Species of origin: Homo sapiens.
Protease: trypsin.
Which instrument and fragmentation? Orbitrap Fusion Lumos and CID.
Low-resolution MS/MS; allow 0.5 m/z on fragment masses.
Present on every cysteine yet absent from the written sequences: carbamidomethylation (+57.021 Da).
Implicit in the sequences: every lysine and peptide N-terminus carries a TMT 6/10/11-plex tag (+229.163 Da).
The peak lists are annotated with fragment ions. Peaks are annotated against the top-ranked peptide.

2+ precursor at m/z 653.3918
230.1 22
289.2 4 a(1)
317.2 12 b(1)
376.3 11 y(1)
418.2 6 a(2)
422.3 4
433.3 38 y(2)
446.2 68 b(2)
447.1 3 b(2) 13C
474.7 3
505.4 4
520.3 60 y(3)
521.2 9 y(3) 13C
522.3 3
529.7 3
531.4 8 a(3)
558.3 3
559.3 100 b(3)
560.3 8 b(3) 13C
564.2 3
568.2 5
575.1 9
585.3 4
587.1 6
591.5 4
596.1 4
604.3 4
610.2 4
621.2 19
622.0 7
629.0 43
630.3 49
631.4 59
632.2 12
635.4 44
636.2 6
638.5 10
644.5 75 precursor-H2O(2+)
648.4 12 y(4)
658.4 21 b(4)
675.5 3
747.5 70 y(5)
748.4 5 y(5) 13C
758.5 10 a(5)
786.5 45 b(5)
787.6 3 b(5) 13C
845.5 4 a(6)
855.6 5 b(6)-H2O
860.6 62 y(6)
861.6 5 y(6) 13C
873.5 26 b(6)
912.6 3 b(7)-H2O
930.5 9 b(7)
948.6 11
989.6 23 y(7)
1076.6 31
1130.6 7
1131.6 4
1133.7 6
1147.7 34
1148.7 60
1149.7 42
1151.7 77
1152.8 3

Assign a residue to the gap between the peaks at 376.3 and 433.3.
Here the gap is 57.0, a match for glycine (G) with its residue mass of 57.0.

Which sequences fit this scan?
SELVQSGK, near certain

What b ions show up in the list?
b1, b2, b3, b4, b5, b6 and b7.

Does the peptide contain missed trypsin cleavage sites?
Count: 0.